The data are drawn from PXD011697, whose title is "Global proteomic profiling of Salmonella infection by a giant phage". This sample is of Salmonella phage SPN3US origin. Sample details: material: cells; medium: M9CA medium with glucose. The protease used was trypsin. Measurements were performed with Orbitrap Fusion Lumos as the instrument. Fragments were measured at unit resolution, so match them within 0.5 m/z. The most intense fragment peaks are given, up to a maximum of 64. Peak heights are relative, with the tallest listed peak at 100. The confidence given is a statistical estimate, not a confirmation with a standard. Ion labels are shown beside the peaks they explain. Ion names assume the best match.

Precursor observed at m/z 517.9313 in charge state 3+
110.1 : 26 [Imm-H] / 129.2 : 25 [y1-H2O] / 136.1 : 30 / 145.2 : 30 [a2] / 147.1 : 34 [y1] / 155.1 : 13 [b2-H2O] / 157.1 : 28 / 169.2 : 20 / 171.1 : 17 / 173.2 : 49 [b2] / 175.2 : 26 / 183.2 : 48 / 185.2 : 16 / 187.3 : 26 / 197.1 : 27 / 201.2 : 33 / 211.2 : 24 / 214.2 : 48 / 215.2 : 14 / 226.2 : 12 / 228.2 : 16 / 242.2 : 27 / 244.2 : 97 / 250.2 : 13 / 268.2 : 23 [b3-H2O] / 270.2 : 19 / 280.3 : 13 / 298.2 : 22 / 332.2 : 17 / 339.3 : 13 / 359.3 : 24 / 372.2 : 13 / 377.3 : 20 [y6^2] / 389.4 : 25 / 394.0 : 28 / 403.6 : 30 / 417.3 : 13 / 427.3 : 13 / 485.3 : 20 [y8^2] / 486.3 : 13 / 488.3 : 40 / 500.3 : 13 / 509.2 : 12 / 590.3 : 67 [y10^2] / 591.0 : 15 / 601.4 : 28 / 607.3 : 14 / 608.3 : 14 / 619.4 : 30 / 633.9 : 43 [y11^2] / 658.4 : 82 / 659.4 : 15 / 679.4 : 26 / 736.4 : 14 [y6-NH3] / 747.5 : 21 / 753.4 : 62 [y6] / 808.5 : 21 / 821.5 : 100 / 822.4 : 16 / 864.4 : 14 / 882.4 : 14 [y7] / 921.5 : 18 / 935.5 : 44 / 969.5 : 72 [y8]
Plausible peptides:
#1 ATISPISEPHDAWK (confidence 99%)
Mods: none
Chemical formula: C70H106N18O22
Theoretical neutral mass: 1550.7729 Da
Error: -0.5 ppm
Intensity explained: 28%
Bond coverage: 7 of 13
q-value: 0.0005
Order not shown by the fragments: A1-T2, P5-I6, P9-W13